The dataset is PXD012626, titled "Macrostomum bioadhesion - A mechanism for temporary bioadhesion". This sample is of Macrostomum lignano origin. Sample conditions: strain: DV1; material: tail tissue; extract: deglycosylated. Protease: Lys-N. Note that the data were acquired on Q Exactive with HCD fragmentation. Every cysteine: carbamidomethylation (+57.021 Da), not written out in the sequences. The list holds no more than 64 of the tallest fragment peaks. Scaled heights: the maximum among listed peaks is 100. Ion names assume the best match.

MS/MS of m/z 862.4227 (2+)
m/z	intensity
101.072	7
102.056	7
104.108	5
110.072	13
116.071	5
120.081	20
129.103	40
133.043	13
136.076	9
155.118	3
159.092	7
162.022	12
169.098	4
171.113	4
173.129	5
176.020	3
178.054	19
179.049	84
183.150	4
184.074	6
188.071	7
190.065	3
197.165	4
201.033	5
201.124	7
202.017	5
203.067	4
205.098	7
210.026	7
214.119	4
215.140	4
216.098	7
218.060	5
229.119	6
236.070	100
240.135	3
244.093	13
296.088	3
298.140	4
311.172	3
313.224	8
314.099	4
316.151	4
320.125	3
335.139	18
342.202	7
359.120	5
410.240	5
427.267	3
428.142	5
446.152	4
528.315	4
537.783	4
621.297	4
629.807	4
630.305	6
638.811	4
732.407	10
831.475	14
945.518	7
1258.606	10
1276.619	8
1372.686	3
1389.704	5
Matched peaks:
102.056: imm. E
120.081: imm. F
133.043: imm. C(cam)
173.129: internal-SL-CO
179.049: y1
201.124: internal-SL
203.067: internal-DS
205.098: internal-GF
214.119: internal-VN
216.098: internal-NT
218.060: y2-H2O
236.070: y2
244.093: internal-NE
298.140: internal-DSL-H2O
313.224: b3
316.151: internal-DSL
335.139: y3
359.120: internal-NED
410.240: b4-NH3
427.267: b4
446.152: internal-NEDS
528.315: b5
537.783: b10++
629.807: b12-H2O++
630.305: b12-NH3++
638.811: b12++
732.407: b7
831.475: b8
945.518: b9
1258.606: b12-H2O
1276.619: b12
1372.686: b13-NH3
1389.704: b13
Top hit: KAINTGFVNEDSLVGC (very strong)
Mods: only the fixed ones
Formula: C73H118N20O26S
Explained intensity: 65%
Bonds covered: 11 of 15
Precursor neutral mass: 1722.831 Da
Residues whose order the peaks leave open: K1-I3, G6-F7, D11-S12